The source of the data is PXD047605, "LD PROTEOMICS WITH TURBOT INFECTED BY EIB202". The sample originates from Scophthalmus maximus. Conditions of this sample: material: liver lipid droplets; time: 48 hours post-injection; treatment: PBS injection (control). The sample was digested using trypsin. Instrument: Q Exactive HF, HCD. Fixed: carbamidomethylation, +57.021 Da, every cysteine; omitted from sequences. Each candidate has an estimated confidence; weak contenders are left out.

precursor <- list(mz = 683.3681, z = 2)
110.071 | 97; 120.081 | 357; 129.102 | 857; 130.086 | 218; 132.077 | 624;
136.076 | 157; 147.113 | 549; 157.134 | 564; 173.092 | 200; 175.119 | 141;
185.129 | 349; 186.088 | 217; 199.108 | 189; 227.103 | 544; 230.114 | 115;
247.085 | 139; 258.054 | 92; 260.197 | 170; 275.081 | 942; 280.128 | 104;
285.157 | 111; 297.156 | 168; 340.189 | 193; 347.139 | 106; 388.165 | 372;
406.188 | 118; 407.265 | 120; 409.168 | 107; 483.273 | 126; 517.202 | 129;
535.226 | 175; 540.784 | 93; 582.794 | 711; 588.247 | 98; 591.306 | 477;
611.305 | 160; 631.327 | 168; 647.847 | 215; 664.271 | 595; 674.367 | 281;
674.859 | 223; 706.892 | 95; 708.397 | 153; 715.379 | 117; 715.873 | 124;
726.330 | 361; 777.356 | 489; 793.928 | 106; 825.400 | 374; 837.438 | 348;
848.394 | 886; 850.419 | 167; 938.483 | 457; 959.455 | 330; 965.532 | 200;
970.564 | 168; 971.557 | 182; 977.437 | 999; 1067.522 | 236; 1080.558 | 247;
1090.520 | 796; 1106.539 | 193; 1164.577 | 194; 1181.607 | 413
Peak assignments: 120.081 is imm. F, 129.102 is y1-18, 130.086 is y1-17, 147.113 is y1, 157.134 is a2, 185.129 is b2, 260.197 is y2, 407.265 is y3, 483.273 is y8^2+, 540.784 is y9^2+, 582.794 is y10-17^2+, 591.306 is y10^2+, 647.847 is y11^2+, 674.367 is precursor-18^2+, 674.859 is precursor-17^2+, 708.397 is y6, 837.438 is y7, 965.532 is y8, 1080.558 is y9, 1106.539 is b10, 1164.577 is y10-17, 1181.607 is y10
Top hit: ALTDKETAEFLK
Chance of being right: 99%
Elemental formula: C61H100N14O21
Calculated monoisotopic mass: 1364.7187 Da
Precursor mass error: +2.1 ppm
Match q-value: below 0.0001
Stretches of unproven order: T7-E9
Probably co-isolated: NCLEAIEECAR, charge 2, m/z 682.80; its peaks: 175.119 is y1, 275.081 is b2, 388.165 is b3, 406.188 is y3, 588.247 is b5, 664.271 is y5, 777.356 is y6, 848.394 is y7, 977.437 is y8, 1090.520 is y9